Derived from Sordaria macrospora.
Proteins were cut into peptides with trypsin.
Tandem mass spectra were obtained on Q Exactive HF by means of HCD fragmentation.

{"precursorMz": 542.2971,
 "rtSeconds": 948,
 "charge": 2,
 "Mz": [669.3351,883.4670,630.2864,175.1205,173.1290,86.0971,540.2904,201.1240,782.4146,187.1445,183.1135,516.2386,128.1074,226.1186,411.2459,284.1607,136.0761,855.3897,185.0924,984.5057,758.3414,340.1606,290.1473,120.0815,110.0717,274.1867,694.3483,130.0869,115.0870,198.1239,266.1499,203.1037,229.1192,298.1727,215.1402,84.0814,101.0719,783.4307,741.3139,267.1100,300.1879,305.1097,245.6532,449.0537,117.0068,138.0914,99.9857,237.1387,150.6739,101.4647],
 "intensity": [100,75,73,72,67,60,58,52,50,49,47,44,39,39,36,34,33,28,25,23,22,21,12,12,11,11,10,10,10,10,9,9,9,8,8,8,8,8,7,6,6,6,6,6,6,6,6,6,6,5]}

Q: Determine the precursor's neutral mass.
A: Neutral mass: 1082.580 Da; formula: (m/z − 1.00728) × 2.

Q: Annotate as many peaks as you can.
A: [(86.0971, "imm(L/I)"), (110.0717, "imm(H)"), (173.1290, "a_2+"), (175.1205, "y_1+"), (183.1135, "b_2-H2O+"), (185.0924, "int. TT-H2O"), (187.1445, "int. TL-CO"), (201.1240, "b_2+"), (203.1037, "int. TT"), (215.1402, "int. TL"), (267.1100, "int. EH"), (274.1867, "y_2+"), (284.1607, "b_3-H2O+"), (411.2459, "y_3+"), (540.2904, "y_4+"), (669.3351, "y_5+"), (782.4146, "y_6+"), (883.4670, "y_7+"), (984.5057, "y_8+")]

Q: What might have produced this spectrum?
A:
1) VTTLEEHVR, probability 99%

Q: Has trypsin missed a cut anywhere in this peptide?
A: None present.

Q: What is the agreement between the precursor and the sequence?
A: With a calculated m/z of 542.2933, the error comes to +7.0 ppm.